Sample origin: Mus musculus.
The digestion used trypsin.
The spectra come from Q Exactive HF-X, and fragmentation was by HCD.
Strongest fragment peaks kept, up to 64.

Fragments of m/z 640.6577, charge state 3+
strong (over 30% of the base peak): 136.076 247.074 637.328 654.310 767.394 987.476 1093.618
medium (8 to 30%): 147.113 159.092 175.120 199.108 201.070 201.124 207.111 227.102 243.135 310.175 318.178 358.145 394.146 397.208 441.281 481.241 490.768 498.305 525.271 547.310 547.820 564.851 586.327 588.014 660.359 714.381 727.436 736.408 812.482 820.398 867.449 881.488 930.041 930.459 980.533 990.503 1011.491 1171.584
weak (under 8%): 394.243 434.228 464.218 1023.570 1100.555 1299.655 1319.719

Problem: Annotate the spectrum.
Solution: y1 +K (147.113) | y2 +Y (310.175) | y3 +S (397.208) | y3^2 (199.108) | y4 +Q (525.271) | y5 +E (654.310) | y6 +L (767.394) | y7 +Y (930.459) | y8 +G (987.476) | y9 +L (1100.555) | y10 +A (1171.584) | y11 +Q (1299.655) | y12^2 +K (714.381) | b2 +MD (247.074) | b3 +F (394.146) | b7 (820.398) | b9 +LG (990.503) | internal LE (243.135) | internal KQAL (441.281) | imm Y (136.076)

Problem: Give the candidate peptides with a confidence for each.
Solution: MDFVKQALGYLEQSYK 0.99